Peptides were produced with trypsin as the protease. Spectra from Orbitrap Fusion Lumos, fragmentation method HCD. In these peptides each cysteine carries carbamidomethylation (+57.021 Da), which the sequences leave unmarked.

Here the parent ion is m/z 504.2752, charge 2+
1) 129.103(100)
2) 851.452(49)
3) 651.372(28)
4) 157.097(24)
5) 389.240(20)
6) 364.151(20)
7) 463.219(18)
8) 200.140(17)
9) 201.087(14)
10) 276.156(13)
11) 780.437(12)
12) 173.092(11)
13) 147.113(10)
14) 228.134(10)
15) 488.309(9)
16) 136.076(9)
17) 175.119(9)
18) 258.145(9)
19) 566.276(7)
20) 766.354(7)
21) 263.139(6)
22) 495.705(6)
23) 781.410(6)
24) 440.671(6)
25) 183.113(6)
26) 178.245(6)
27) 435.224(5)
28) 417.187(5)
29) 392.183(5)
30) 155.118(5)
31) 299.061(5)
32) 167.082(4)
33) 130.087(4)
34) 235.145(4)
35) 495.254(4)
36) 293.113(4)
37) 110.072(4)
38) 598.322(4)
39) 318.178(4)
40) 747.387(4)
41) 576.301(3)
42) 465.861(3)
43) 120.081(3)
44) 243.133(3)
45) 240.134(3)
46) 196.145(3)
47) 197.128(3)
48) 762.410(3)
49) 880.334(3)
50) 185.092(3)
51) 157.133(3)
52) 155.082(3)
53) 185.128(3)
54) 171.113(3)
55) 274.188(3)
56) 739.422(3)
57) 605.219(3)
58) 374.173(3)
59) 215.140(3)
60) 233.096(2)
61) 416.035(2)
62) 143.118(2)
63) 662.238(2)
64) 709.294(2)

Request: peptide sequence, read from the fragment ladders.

Taking the precursor at m/z 504.2752 with its charge of 2+, we get a neutral mass of 1006.536 Da.

In the y series, reading runs from the C-terminus and begins at water plus a proton (19.018):
y1 147.113: +128.095 = K
y2 276.156: +129.043 = E
y3 389.240: +113.084 = L/I
y4 488.309: +99.069 = V
y5 651.372: +163.063 = Y
y7 851.452: +200.080 = a gap that could be A + E
What remains between the final y ion and the whole peptide (MH+)? 156.09 = a gap that could be R, or G + V

b series from the N-terminal end, starting value H+ (1.007):
b ion 157.097: +156.090 = a gap that could be R, or G + V
b ion 228.134: +71.037 = A

The complement of y 651.372 lies 129.04 from b 228.134: E

Reading, N- to C-terminus: [156.090 Da]AEYVLEK (unresolved stretches are given as masses). L is written for L/I.

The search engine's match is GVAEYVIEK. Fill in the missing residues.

156.090 Da is GV, whose residues add up to 156.090.
Total: 1006.534 Da calculated, 1006.536 Da from the precursor.

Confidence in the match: very strong
Fragment matches: a2+ 129.103; y1-NH3+ 130.087; immonium Y 136.076; internal VA-CO 143.118; y1+ 147.113; b2+ 157.097; internal VA 171.113; internal AE-CO 173.092; a3+ 200.140; internal AE 201.087; internal IE-CO 215.140; b3+ 228.134; internal YV-CO 235.145; internal IE 243.133; y2-H2O+ 258.145; internal YV 263.139; y2+ 276.156; internal EY 293.113; internal AEY 364.151; internal EYV-H2O 374.173; y3+ 389.240; internal EYV 392.183; internal VAEY 463.219; y4+ 488.309; y5+ 651.372; y6-H2O+ 762.410; y7+ 851.452